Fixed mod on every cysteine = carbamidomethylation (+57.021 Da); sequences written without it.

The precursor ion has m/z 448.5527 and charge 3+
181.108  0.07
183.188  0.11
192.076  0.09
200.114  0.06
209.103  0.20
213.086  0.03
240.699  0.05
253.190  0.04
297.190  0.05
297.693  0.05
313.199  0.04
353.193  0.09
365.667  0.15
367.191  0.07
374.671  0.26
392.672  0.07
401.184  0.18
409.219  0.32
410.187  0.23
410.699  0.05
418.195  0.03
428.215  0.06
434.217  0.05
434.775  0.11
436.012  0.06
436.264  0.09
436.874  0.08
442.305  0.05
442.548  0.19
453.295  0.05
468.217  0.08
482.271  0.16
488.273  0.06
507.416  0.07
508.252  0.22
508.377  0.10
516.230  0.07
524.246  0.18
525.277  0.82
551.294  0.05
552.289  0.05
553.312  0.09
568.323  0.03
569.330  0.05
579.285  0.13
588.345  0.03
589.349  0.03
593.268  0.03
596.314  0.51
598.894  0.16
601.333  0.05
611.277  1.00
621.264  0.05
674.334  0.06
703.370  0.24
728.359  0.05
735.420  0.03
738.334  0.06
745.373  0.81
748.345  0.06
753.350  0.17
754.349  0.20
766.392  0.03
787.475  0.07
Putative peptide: (carb)-RLPDAHSDYAR
Reliability: almost certain, 99%
Not ruled out: none close
Mods: carbamylation on the N-terminus
Elemental formula: C56H86N20O19
Cleavages seen: 7 of 10
Protein: RNA-binding protein 14 (RBM14, Q96PK6)
Position in protein: 637-647
Protein's organism: Homo sapiens
Neutral mass: 1342.636 Da
Residues the ladder does not order: P3-D4, Y9-R11
Annotated peaks: 181.108 int. AH-CO; 200.114 b1; 209.103 int. AH; 213.086 int. PD; 313.199 b2; 365.667 y6-H2O++; 367.191 b6++; 374.671 y6++; 401.184 y7-H2O++; 409.219 y3; 410.187 y7++; 442.548 precursor-H2O+++; 468.217 b8++; 508.252 b4-NH3; 516.230 y9++; 524.246 y4; 525.277 b4; 568.323 a5; 579.285 b5-NH3; 593.268 y5-H2O; 596.314 b5; 611.277 y5

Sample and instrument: Source species: Homo sapiens. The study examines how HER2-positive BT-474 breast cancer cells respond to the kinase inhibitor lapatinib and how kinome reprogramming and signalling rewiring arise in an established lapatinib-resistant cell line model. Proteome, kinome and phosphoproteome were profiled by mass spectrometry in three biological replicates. Sample conditions: strain: BT-474; material: cultured breast cancer cells; extract: full proteome, hydrophilic strong anion exchange fractionation; fraction: 7. Proteins were proteolysed with trypsin. Tandem mass spectra were obtained by HCD.